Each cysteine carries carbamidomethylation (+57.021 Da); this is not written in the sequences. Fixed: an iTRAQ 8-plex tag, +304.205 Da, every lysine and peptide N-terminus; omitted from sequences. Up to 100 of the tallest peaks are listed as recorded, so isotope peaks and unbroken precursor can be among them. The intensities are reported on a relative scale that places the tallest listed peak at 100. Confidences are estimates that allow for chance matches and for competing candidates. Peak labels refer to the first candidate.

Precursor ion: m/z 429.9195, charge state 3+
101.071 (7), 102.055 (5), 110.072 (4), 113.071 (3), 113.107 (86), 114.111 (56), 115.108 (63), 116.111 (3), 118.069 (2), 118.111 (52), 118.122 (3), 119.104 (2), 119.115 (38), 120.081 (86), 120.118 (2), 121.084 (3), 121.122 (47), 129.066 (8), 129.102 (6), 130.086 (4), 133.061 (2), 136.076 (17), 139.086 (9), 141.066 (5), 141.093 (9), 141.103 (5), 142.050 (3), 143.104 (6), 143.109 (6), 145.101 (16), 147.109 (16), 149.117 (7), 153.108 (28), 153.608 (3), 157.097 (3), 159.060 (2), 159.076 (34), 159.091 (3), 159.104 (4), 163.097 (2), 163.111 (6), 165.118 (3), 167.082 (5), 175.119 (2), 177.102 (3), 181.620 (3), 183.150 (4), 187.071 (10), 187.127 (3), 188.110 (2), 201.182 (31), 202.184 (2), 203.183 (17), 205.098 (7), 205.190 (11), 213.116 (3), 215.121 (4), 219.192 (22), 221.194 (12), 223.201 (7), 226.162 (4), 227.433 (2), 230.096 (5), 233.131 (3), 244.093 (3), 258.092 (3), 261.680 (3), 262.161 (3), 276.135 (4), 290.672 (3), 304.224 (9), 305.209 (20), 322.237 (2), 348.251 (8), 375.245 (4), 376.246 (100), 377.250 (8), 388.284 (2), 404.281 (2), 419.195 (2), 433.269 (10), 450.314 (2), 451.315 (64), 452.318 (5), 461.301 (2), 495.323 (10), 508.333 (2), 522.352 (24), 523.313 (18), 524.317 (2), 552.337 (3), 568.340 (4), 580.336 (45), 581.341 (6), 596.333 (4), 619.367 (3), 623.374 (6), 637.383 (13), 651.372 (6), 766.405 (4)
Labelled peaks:
* 451.315 = y1
* 226.162 = y1++
* 522.352 = y2
* 261.680 = y2++
* 637.383 = y3
* 376.246 = b1
* 523.313 = b2
* 580.336 = b3
* 651.372 = b4
* 766.405 = b5
* 619.367 = y3-H2O
* 348.251 = a1
* 495.323 = a2
* 552.337 = a3
* 623.374 = a4
* 244.093 = int(GAN[Deamidated])
* 276.135 = int(FGA)
* 305.209 = whole tag
* 113.107 = reporter
* 114.111 = reporter
* 115.108 = reporter
* 116.111 = reporter
* 118.111 = reporter
* 118.122 = reporter
* 119.104 = reporter
* 119.115 = reporter
* 120.118 = reporter
* 121.122 = reporter
* 377.250 = b1 isotope
* 452.318 = y1 isotope
* 524.317 = b2 isotope
* 581.341 = b3 isotope
ID: AFGAN[Deamidated]AK
Conf.: firm, 98%
Mods: deamidation on N5; Formula: C44[13C]14H94N14[15N]2O16; Matched intensity: 57%; Cleavages seen: 6 of 6; Observed mass: 1286.737 Da; Order not shown by the fragments: none

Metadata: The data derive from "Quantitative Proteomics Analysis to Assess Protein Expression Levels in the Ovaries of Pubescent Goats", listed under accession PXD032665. The sample originates from Capra hircus. Conditions of this sample: strain: Anhui white goat; material: ovary; itraq mix: prepubertal and pubertal ovaries. The digestion used trypsin. MS used: Q Exactive HF.